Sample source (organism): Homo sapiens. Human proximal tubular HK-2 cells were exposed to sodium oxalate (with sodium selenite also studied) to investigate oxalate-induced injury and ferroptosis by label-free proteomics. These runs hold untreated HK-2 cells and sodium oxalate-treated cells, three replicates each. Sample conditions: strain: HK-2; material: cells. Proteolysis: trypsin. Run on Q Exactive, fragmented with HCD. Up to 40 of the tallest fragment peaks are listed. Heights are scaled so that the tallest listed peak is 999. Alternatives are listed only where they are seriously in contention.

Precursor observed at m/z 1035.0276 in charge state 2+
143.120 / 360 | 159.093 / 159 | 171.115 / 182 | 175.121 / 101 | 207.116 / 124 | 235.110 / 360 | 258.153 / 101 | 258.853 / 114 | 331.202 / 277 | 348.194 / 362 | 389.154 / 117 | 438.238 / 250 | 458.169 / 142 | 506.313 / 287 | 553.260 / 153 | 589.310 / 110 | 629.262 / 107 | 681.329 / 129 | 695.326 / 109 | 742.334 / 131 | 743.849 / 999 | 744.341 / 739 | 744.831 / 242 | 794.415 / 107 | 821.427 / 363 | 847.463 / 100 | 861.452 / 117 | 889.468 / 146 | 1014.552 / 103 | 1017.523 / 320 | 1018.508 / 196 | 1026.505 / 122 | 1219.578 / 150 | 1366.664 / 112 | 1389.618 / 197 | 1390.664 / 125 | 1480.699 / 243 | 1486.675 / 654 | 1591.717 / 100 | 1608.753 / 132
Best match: AYLLQNFNEEGTTEKPSK
Match confidence: probable
Modifications: none | Calculated mass: 2068.0113 Da | Error: +14.2 ppm | Bonds covered: 8 of 17 | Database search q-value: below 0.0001 | Source protein: E3 ubiquitin-protein ligase UBR4 (UBR4, Q5T4S7) | Location: 1175-1192 | Residues the ladder does not order: A1-Y2, N8-E10, G11-K15, P16-K18
Fragment assignments: 207.116 is a2, 235.110 is b2, 331.202 is y3, 348.194 is b3, 847.463 is y8, 1026.505 is precursor-NH3 2+, 1219.578 is y11, 1366.664 is y12, 1480.699 is y13, 1591.717 is y14-NH3, 1608.753 is y14